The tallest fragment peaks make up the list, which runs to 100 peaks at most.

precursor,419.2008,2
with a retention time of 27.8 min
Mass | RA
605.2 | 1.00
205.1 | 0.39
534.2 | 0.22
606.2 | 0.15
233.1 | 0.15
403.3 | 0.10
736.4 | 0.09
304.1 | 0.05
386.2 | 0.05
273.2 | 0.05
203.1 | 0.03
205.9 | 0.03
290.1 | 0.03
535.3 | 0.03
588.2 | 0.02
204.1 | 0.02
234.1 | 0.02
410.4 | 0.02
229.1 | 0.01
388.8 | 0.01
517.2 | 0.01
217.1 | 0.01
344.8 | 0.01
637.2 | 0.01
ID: TMAMLDR
Confidence: almost certain, 99%
Modified residues: none; Precursor mass error: -1.7 ppm; Share of listed intensity explained: 92%; Source protein: Protein translocase subunit SecA (secA, P28366); Position in protein: 554-560; Residues whose order the peaks leave open: D6-R7
Annotation: [(290.1, "y2"), (403.3, "y3"), (534.2, "y4"), (605.2, "y5"), (736.4, "y6"), (233.1, "b2"), (304.1, "b3"), (273.2, "y2-NH3"), (386.2, "y3-NH3"), (588.2, "y5-NH3"), (205.1, "a2"), (535.3, "y4 13C"), (606.2, "y5 13C")]

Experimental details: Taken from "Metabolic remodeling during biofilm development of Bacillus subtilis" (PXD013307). Sample from Bacillus subtilis subsp. subtilis NCIB 3610 = ATCC 6051 = DSM 10. Enzyme: trypsin. The fragmentation method was HCD. The fragment scans are low resolution (about ±0.5 m/z).